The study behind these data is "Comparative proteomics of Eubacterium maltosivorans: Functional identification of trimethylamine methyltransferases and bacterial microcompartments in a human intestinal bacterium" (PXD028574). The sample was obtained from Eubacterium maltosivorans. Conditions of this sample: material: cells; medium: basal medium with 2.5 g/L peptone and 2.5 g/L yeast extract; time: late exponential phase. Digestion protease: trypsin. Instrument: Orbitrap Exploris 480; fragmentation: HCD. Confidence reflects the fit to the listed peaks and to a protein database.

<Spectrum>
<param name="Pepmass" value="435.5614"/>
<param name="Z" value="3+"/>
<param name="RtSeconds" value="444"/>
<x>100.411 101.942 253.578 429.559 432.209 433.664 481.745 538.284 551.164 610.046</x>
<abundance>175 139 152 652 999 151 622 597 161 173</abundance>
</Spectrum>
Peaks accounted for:
432.209 → y7++
481.745 → y8++ +V
538.284 → y9++ +L
429.559 → precursor-H2O+++
Assignment: QTLVTGEAC[Propionamide]RR (prob. 0.35)
Observed mass: 1303.662 Da